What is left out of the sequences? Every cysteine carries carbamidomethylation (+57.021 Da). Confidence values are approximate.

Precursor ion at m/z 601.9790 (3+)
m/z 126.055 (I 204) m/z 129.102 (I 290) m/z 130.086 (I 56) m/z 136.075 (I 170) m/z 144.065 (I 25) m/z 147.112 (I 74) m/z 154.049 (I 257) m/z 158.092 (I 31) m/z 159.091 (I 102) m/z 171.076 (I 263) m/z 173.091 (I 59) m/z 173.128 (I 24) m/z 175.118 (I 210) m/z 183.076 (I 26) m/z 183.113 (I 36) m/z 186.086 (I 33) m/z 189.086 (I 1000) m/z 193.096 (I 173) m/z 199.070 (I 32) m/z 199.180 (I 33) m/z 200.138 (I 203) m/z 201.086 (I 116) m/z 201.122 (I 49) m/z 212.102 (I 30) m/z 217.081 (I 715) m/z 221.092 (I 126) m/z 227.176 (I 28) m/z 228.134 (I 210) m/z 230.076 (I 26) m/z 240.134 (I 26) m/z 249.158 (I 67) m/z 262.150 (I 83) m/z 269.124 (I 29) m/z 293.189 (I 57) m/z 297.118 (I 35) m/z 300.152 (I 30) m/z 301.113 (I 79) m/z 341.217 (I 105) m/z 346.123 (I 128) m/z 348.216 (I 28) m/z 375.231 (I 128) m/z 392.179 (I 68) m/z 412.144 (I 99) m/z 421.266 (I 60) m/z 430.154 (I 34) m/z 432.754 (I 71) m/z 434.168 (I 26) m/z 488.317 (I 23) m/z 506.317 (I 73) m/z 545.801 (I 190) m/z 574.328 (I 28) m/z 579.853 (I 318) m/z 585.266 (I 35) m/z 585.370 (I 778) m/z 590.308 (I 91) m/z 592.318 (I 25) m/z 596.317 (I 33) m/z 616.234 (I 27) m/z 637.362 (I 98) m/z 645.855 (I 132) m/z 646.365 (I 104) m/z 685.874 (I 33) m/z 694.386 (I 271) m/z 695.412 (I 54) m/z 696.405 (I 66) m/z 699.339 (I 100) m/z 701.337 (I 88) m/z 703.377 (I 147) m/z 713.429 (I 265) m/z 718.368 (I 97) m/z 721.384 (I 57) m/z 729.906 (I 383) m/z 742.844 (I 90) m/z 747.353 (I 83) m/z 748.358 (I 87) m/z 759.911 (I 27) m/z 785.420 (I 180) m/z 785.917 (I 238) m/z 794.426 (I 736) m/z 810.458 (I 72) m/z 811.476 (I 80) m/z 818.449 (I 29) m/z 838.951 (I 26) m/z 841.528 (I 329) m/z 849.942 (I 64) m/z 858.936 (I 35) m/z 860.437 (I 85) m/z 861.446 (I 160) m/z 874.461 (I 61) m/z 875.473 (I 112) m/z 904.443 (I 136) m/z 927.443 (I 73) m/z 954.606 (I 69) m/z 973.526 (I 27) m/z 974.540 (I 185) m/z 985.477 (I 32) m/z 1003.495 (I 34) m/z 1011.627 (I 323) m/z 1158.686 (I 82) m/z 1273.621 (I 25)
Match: SEEANDFGIKQPIISR
Estimated confidence: firm
Could also be: none found
PTMs: none
Elemental formula: C78H126N22O27
Matched intensity: 58%
Bond coverage: 14 of 15
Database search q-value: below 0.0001
Neutral mass: 1802.915 Da
Marked peaks: 175.118 [y(1) +R], 262.150 [y(2) +S], 375.231 [y(3) +I], 488.317 [y(4) +I], 585.370 [y(5) +P], 293.189 [y(5) 2+], 713.429 [y(6) +Q], 841.528 [y(7) +K], 421.266 [y(7) 2+], 954.606 [y(8) +I], 1011.627 [y(9) +G], 506.317 [y(9) 2+], 1158.686 [y(10) +F], 579.853 [y(10) 2+], 637.362 [y(11) 2+ +D], 694.386 [y(12) 2+ +N], 729.906 [y(13) 2+ +A], 794.426 [y(14) 2+ +E], 217.081 [b(2) +SE], 346.123 [b(3) +E], 158.092 [y(1)-NH3], 695.412 [y(6)-H2O], 696.405 [y(6)-NH3], 348.216 [y(6)-H2O 2+], 685.874 [y(12)-NH3 2+], 785.420 [y(14)-H2O 2+], 785.917 [y(14)-NH3 2+], 849.942 [y(15)-H2O 2+], 199.070 [b(2)-H2O], 189.086 [a(2)], 173.091 [internal EA-CO], 173.128 [internal IS-CO], 183.076 [internal EA-H2O], 183.113 [internal IS-H2O], 186.086 [internal AN], 199.180 [internal II-CO], 201.086 [internal EA], 201.122 [internal IS], 227.176 [internal II], 230.076 [internal ND], 301.113 [internal AND], 430.154 [internal EAND], 434.168 [internal NDFG]

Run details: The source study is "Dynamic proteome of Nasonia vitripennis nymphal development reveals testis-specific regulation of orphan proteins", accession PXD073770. The sample under study is from Nasonia vitripennis. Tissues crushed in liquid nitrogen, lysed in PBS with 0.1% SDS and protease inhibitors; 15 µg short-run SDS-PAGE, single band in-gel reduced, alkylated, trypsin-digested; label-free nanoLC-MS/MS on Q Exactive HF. Digestion was done with trypsin. Spectrometer: Q Exactive HF.